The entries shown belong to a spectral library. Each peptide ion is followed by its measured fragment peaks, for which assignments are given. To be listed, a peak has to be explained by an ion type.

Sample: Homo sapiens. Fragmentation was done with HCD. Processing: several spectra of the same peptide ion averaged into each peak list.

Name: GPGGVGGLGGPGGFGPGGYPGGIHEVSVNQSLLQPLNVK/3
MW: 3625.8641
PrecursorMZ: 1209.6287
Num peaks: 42
155.081 4 b2
212.103 4 b3
269.125 9 b4
325.187 22 PLN internal
340.198 24 a5
343.197 4 y3-NH3
360.224 16 y3
368.193 12 b5
397.221 4 a6
424.255 12 PLNV internal
425.214 4 b6
464.226 5 b7-H2O
553.339 5 y5-NH3
567.324 12 a8
570.360 100 y5
577.309 23 b8-H2O
591.286 3 PGGIHE internal
595.322 6 b8
634.329 11 b9-H2O
681.390 19 y6-NH3
691.354 16 b10-H2O
698.418 10 y6
709.364 3 b10
811.502 11 y7
1011.620 11 y9
1044.995 5 b25++
1045.496 7 b25++ isotope
1065.082 17 y20++
1067.532 5 b14
1129.056 3 b27-H2O++
1253.707 19 y11
1280.665 7 y25++
1281.169 15 y25++ isotope
1439.812 20 y13
1459.746 4 y29++
1460.254 11 y29++ isotope
1480.696 11 b19-H2O
1498.703 11 b19
1516.782 8 y31++
1538.881 6 y14
1667.922 4 y15
1804.962 6 y16
Reliability: 0.99